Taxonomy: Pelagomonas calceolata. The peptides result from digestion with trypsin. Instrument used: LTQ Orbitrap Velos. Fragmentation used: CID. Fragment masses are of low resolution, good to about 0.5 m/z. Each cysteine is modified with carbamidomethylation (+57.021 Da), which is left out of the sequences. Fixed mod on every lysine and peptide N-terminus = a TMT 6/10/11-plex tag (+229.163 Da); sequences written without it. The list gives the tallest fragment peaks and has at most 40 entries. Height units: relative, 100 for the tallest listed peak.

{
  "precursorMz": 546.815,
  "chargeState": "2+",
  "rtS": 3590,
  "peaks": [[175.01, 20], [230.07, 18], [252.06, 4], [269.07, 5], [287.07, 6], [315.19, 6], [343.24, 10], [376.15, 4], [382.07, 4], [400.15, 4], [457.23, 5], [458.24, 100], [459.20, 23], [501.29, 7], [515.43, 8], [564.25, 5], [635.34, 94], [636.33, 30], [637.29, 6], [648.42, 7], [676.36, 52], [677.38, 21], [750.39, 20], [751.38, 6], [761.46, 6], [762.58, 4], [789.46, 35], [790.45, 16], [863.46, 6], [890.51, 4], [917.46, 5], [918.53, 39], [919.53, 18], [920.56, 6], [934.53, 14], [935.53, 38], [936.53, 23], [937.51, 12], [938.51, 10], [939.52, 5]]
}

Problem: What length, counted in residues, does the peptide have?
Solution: Residue count: 7.

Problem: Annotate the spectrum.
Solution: y_1 at 175.01, y_4 at 564.25, y_5 at 635.34, y_6 at 750.39, b_1 at 343.24, b_2 at 458.24, b_4 at 676.36, b_5 at 789.46, b_6 at 918.53, y_2-NH3 at 287.07, y_3-NH3 at 400.15, a_1 at 315.19, a_3 at 501.29, a_4 at 648.42, a_5 at 761.46, a_6 at 890.51, b_2 M+1 at 459.20, y_5 M+1 at 636.33, b_4 M+1 at 677.38, y_6 M+1 at 751.38, b_5 M+1 at 790.45, b_6 M+1 at 919.53

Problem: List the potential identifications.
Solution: LDAFLER
Match confidence: high

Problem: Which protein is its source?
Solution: EF-hand domain-containing protein (PECAL_1P13140, A0A8J2SFN3), residues 355 to 361.